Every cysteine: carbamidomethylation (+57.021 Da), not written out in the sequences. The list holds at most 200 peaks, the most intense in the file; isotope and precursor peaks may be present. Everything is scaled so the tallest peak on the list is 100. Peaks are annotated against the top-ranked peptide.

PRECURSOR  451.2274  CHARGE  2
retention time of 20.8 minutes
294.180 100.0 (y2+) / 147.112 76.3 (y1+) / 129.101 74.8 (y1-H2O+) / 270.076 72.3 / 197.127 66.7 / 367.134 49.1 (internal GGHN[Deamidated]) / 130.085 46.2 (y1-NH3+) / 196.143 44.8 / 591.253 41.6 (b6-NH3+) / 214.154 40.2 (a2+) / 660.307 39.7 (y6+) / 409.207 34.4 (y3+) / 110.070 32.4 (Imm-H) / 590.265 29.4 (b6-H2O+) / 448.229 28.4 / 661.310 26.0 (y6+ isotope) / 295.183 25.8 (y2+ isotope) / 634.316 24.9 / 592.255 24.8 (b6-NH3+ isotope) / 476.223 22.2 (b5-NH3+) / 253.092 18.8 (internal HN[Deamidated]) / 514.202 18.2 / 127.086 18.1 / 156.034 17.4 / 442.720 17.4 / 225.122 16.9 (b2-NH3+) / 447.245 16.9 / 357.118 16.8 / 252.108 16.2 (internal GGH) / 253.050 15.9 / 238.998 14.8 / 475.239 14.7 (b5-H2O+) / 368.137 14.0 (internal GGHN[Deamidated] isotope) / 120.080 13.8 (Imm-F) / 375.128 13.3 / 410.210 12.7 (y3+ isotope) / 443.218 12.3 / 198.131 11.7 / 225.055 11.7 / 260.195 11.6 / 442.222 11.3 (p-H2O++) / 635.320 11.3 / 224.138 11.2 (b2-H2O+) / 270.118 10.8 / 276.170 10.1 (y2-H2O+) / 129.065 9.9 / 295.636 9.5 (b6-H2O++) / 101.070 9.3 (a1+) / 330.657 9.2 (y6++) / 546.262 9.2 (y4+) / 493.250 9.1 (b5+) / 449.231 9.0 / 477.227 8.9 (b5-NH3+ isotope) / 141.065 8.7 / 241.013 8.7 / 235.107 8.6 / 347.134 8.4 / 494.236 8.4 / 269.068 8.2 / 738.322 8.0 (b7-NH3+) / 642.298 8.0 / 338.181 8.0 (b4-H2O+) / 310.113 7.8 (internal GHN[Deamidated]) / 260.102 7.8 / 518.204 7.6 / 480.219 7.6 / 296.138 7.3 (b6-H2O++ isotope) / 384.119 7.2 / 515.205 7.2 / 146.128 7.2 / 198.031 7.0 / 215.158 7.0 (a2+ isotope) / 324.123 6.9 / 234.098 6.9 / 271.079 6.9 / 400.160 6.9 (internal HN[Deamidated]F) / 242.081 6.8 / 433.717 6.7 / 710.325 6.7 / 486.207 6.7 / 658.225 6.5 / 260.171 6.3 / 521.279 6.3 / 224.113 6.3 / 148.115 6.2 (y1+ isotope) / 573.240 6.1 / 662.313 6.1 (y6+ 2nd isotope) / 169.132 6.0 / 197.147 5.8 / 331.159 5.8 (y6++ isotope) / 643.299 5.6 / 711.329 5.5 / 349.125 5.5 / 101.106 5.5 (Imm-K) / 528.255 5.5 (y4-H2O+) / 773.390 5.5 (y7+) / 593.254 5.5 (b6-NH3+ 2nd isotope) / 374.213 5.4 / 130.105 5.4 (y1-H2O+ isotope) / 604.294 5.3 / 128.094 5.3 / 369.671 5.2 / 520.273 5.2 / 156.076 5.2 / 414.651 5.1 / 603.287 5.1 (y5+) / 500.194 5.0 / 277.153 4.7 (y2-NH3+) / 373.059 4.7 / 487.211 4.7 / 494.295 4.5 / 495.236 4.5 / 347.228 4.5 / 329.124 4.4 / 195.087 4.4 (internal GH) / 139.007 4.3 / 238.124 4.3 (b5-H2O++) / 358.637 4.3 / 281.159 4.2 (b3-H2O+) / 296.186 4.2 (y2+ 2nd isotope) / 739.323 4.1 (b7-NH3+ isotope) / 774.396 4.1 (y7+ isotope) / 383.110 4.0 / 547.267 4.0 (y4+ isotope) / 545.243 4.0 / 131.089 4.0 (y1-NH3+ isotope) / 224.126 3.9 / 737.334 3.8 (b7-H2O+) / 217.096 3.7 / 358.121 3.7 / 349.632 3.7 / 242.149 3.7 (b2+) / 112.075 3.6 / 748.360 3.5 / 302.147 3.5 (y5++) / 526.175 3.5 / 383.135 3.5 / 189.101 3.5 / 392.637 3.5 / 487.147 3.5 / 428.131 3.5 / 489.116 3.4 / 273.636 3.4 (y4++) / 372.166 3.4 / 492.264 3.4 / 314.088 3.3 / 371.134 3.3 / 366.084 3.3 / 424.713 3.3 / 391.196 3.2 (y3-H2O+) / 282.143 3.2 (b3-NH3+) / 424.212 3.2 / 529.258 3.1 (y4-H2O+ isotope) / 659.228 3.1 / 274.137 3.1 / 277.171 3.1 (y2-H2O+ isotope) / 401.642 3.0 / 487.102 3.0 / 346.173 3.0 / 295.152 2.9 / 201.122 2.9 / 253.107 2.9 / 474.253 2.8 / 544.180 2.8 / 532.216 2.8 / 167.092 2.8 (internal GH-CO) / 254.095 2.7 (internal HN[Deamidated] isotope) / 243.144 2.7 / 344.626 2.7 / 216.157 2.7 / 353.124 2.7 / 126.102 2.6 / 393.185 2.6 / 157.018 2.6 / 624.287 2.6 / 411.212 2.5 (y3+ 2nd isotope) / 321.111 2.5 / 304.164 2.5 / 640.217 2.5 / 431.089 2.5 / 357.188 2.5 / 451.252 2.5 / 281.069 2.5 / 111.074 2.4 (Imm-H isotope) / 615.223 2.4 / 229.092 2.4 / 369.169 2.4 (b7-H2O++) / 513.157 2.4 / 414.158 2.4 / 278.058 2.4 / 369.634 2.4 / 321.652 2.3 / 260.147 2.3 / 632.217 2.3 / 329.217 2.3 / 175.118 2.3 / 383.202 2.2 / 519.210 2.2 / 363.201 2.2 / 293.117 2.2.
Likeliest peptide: QLGGHN[Deamidated]FK
Confidence: 99%
PTMs: deamidation on N6 | Formula: C40H60N12O12 | Calculated monoisotopic mass: 900.4454 Da | Mass error: -5.7 ppm | Bond coverage: 7 of 7 | From protein: SusC-like TonB-dependent receptor (Fjoh_4814, A5FAF5) | Observed mass: 900.440 Da

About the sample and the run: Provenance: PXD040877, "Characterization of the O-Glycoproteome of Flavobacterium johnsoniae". Organism of origin: Flavobacterium johnsoniae UW101. Cells fractionated into membrane, soluble and culture fluid; SDS-PAGE, 12 gel bands excised, in-gel trypsin digestion; label-free LC-MS/MS on Orbitrap Fusion Lumos. Protein digestion was performed with trypsin. These spectra were measured on Orbitrap Fusion Lumos.